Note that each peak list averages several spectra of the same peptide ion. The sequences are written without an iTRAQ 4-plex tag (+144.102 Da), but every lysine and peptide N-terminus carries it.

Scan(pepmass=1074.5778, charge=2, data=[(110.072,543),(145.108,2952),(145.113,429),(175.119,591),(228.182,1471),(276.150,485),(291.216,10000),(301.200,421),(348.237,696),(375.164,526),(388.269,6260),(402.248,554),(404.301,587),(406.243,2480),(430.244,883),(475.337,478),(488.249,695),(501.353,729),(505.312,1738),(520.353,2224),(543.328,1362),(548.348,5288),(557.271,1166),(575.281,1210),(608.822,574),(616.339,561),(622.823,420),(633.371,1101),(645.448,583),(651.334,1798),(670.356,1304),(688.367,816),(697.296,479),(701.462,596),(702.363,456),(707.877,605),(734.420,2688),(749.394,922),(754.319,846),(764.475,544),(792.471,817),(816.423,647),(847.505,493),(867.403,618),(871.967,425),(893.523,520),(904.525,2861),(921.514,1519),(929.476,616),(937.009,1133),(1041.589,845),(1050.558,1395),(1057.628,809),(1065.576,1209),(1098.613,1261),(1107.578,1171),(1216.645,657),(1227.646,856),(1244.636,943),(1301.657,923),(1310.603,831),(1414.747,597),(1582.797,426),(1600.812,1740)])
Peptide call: MKPFEEGHGITQVDK
Confidence: near certain, 99%
Alternatives: none in contention
Modified residues: only the fixed ones
Calculated mass: 2147.1410 Da
Share of listed intensity explained: 68%
Backbone bonds with an ion: 13 of 14
Protein: Aminopeptidase N (M1AAP, O96935)
Location: 145-159
Order not fixed by the main ion series: P3-F4
Annotated peaks: imm H at 110.072 | tag ion at 145.108 | b1 at 276.150 | y1 at 291.216 | y2 at 406.243 | y3 at 505.312 | a2 at 520.353 | b2 at 548.348 | y4-NH3 at 616.339 | b8++ at 622.823 | y4 at 633.371 | b9++ at 651.334 | int(PFEEGH) at 697.296 | b10++ at 707.877 | y5 at 734.420 | b11-H2O++ at 749.394 | a4 at 764.475 | b4 at 792.471 | y6 at 847.505 | b13++ at 871.967 | a5 at 893.523 | y7 at 904.525 | b5 at 921.514 | b14++ at 929.476 | y14++ at 937.009 | y8 at 1041.589 | b6 at 1050.558 | p-H2O++ at 1065.576 | y9 at 1098.613 | b7 at 1107.578 | a8 at 1216.645 | y10 at 1227.646 | b8 at 1244.636 | b9 at 1301.657 | b10 at 1414.747 | y13-H2O at 1582.797 | y13 at 1600.812

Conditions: Sampled organism(s): Plasmodium falciparum. The fragments were produced by HCD.